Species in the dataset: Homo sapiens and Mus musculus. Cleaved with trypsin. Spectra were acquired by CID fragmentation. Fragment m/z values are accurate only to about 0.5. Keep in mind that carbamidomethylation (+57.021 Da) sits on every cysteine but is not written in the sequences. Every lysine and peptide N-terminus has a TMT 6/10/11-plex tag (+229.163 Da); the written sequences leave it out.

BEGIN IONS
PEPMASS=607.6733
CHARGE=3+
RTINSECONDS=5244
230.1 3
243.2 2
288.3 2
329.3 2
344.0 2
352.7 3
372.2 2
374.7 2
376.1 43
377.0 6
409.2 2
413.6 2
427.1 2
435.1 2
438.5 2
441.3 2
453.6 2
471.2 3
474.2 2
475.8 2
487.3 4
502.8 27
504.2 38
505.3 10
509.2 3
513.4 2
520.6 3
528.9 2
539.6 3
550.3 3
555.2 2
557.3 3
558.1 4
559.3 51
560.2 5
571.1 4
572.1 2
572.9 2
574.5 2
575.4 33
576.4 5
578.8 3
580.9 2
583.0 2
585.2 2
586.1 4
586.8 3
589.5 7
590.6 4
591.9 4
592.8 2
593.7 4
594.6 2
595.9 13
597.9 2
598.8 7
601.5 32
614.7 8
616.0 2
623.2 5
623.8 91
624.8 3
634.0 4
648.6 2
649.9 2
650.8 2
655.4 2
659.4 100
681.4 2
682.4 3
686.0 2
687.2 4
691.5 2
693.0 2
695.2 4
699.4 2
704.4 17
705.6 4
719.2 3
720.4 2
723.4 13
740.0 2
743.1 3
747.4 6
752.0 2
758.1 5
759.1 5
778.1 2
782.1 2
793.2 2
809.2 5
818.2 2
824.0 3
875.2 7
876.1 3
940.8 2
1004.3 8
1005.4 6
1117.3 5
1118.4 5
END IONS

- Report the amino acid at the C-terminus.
  Lysine, K.

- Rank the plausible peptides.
  ETSSLQELEAQK [0.99]

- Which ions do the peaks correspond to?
  376.1 → y1
377.0 → y1 iso1
502.8 → b7^2
504.2 → y2
505.3 → y2 iso1
559.3 → b8^2
575.4 → y3
576.4 → y3 iso1
601.5 → precursor-18^3
623.8 → b9^2
634.0 → b4
659.4 → b10^2
704.4 → y4
705.6 → y4 iso1
723.4 → b11^2
747.4 → b5
875.2 → b6
876.1 → b6 iso1
1004.3 → b7
1005.4 → b7 iso1
1117.3 → b8
1118.4 → b8 iso1

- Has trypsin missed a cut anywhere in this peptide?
  Count: 0.

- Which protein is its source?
  Epidermal growth factor receptor substrate 15-like 1 (EPS15L1, Q9UBC2, Homo sapiens), residues 431 to 442; number of other genes with the same peptide: 1.

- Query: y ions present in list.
  y1, y2, y3 and y4.

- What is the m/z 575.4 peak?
  You are looking at y3 at m/z 575.4, which corresponds to the last 3 residues (AQK), charge 1+.